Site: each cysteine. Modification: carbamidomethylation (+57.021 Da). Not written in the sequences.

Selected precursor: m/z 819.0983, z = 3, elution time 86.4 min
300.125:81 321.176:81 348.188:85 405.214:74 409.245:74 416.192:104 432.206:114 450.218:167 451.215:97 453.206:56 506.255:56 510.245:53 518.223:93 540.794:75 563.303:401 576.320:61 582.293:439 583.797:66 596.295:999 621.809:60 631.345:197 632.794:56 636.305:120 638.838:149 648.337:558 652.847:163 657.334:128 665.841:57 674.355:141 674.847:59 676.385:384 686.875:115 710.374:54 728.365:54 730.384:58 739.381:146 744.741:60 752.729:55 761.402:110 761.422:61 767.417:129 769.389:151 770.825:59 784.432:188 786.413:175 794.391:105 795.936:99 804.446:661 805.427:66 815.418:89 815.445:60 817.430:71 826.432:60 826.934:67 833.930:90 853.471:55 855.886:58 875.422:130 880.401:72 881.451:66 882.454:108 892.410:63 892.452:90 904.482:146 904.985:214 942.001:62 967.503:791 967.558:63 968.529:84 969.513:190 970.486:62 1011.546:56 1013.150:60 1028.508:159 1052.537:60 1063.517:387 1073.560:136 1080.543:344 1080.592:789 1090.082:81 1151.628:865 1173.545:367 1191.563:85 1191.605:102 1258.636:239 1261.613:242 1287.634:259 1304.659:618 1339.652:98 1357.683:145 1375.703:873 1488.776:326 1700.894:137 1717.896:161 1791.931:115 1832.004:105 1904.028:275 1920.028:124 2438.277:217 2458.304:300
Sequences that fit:
  YNEKLPFGNQLALYQILESSK, 99%
Mods: none; Chemical formula: C113H175N27O34; Monoisotopic mass: 2454.2795 Da; Precursor mass error: -2.6 ppm; Matched intensity: 60%; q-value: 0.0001; Precursor neutral mass: 2454.273 Da
Marked peaks: [(321.176, "y3"), (348.188, "internal ALY"), (405.214, "internal LYQ"), (416.192, "internal PFGN"), (432.206, "y4-H2O"), (450.218, "y4"), (518.223, "b4-NH3"), (540.794, "y9^2"), (563.303, "y5"), (576.320, "y10^2"), (596.295, "b10^2"), (648.337, "b5"), (652.847, "b11^2"), (657.334, "internal PFGNQL"), (676.385, "y6"), (728.365, "b6-NH3"), (804.446, "y7"), (817.430, "b14-H2O^2"), (826.432, "b14^2"), (826.934, "b14^2+i"), (875.422, "b7-NH3"), (881.451, "b15-H2O^2"), (892.452, "b7"), (904.482, "y16^2"), (904.985, "y16^2+i"), (967.503, "y8"), (1063.517, "b9"), (1080.592, "y9"), (1151.628, "y10"), (1173.545, "b10-H2O"), (1191.563, "b10"), (1287.634, "b11-NH3"), (1304.659, "b11"), (1357.683, "b12-H2O"), (1375.703, "b12"), (1488.776, "b13"), (1904.028, "y17-NH3")]

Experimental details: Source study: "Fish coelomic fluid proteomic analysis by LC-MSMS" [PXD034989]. Proteins were proteolysed with trypsin. The instrument in this experiment was timsTOF Pro.